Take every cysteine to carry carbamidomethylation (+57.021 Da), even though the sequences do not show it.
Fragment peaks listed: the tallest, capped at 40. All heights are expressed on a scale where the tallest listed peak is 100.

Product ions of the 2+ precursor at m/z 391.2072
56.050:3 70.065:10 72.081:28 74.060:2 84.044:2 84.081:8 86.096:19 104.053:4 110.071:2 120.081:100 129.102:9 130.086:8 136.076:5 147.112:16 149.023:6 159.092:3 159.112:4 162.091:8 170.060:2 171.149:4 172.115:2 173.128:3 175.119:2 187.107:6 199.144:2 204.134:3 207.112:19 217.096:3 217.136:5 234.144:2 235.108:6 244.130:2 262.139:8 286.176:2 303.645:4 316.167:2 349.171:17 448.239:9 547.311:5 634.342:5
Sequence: FSVVSDK
Estimated confidence: almost certain, 99%
Could also be: -
Molecular formula: C35H56N8O12; Monoisotopic mass: 780.4018 Da; Protein: FACT complex subunit SPT16 (SUPT16H, Q9Y5B9); Location: 257-263; Neutral mass: 780.400 Da; Order taken from the database: none
Peak annotations: y1 (147.11) | y2 (262.14) | y3 (349.17) | y4 (448.24) | y5 (547.31) | y6 (634.34) | b2 (235.11) | y1-H2O (129.10) | y1-NH3 (130.09) | y2-H2O (244.13) | b2-H2O (217.10) | b3-H2O (316.17) | a2 (207.11) | int(SV-CO) (159.11) | int(VV-CO) (171.15) | int(SV) (187.11) | int(VV) (199.14) | int(SVV) (286.18) | imm(V) (72.08) | imm(K-NH3) (84.08) | imm(F) (120.08)

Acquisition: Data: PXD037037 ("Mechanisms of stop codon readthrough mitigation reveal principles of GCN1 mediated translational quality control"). Species listed for the study: Caenorhabditis elegans and Homo sapiens. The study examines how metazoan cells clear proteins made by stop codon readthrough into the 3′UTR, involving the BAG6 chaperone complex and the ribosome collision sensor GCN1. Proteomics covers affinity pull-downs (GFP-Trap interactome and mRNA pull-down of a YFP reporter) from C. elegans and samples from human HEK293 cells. The digest was prepared with trypsin. MS/MS on Q Exactive HF, fragmentation by HCD.